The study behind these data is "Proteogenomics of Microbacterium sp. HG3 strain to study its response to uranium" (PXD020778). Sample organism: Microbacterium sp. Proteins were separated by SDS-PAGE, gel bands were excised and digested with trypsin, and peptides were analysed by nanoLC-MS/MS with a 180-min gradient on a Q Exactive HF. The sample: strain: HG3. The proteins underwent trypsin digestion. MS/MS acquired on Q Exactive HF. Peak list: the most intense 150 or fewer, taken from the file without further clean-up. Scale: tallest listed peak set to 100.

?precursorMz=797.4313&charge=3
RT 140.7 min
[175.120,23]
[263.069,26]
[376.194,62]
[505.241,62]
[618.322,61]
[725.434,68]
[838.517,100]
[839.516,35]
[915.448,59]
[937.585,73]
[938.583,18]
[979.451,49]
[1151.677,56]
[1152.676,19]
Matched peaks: 175.120 y1; 376.194 y3; 505.241 y4; 618.322 y5; 979.451 y8; 725.434 b7; 838.517 b8; 937.585 b9; 1151.677 b11; 263.069 internal DM[Oxidation]; 839.516 b8 iso1; 938.583 b9 iso1; 1152.676 b11 iso1
Best hit: LRDIGGIIVVDFIDM[Oxidation]VLESNR
P(correct): 0.90
Chemical formula: C105H176N28O33S
Explained intensity: 92%
Bonds covered: 9 of 20
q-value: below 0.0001